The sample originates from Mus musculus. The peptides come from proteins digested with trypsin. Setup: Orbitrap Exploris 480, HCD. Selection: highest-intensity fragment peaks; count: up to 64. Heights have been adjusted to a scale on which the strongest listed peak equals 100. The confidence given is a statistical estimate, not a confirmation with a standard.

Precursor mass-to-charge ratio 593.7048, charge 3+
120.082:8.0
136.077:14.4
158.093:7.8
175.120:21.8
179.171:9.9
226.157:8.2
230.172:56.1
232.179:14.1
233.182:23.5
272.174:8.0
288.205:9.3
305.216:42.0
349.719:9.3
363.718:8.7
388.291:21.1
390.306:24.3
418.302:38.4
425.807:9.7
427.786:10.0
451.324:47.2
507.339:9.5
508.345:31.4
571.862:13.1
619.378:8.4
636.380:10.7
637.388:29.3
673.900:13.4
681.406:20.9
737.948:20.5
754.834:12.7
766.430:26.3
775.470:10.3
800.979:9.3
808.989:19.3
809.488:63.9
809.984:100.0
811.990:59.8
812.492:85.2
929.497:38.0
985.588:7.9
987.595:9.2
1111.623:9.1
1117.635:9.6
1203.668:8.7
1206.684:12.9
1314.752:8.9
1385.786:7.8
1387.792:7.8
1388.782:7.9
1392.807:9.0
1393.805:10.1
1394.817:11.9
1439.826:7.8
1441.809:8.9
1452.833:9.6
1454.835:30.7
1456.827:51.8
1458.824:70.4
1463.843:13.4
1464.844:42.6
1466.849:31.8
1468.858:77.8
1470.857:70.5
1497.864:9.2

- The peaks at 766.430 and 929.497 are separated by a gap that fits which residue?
  The observed gap, 163.067, agrees with the residue mass of tyrosine (Y), 163.063.

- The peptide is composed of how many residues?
  Its length is 7 residues.

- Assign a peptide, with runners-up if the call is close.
  [TMTpro]-IK[TMTpro]YEEGK[TMTpro]
Conf.: 99%
Not ruled out: none found

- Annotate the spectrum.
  {"immonium Y": 136.077, "cleaved tag": 305.216, "a1": 390.306, "b1": 418.302, "b2++": 425.807, "y1": 451.324, "b3++": 507.339, "y2": 508.345, "b4++": 571.862, "y3-H2O": 619.378, "b5++": 636.380, "y3": 637.388, "y6++": 681.406, "y4": 766.430, "y5": 929.497}